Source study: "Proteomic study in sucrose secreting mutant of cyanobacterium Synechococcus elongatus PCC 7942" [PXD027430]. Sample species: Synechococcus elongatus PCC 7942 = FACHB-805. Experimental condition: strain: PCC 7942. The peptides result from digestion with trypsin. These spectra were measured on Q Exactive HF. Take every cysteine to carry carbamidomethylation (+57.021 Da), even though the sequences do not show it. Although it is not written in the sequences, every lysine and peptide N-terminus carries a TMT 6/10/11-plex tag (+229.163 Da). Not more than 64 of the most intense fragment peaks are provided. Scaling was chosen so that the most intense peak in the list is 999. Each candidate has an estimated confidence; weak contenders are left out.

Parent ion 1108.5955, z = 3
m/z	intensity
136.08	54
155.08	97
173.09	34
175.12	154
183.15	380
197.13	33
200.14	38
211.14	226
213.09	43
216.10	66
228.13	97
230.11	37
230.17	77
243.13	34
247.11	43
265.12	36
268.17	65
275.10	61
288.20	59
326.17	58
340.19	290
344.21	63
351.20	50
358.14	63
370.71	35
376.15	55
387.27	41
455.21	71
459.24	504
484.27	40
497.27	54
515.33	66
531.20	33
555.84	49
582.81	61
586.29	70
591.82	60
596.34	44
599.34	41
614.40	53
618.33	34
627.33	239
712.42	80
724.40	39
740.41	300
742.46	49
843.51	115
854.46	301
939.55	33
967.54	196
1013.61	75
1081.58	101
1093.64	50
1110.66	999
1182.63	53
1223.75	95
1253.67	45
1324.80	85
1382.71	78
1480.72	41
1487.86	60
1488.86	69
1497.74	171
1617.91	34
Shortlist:
#1 NDPAININTAEDPIEYTLPGLTQVQVLR: 0.99
Mods: only the fixed ones; Elemental formula: C144[13C]4H240N37[15N]O48; Calculated mass: 3322.7612 Da; Precursor error: +1.1 ppm; Explained intensity: 90%; Cleavages seen: 23 of 27; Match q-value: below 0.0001; Observed mass: 3322.765 Da; Residues whose order the peaks leave open: P3-A4, P13-E15, G20-L21
Fragment matches: 136.08 Imm-Y | 155.08 internal PG | 173.09 internal TA | 175.12 y1 | 183.15 internal PI-CO | 200.14 internal IN-CO | 211.14 internal PI | 213.09 internal DP | 216.10 internal NT | 228.13 internal IN | 230.11 internal TQ | 230.17 intact tag | 243.13 internal IE | 247.11 internal YT-H2O | 265.12 internal YT | 268.17 internal LPG | 288.20 y2 | 326.17 internal DPI | 340.19 internal PIE | 344.21 b1 | 387.27 y3 | 455.21 internal EDPI | 459.24 b2 | 497.27 internal PGLTQ | 515.33 y4 | 555.84 y10²⁺ | 596.34 internal PGLTQV | 599.34 a4 | 614.40 y5 | 627.33 b4 | 712.42 a5 | 740.41 b5 | 742.46 y6 | 843.51 y7 | 854.46 b6 | 939.55 a7 | 967.54 b7 | 1013.61 y9 | 1081.58 b8 | 1093.64 y10-NH3 | 1110.66 y10 | 1182.63 b9 | 1223.75 y11 | 1253.67 b10 | 1324.80 y12 | 1382.71 b11 | 1480.72 b12-NH3 | 1487.86 y13 | 1488.86 y13 iso1 | 1497.74 b12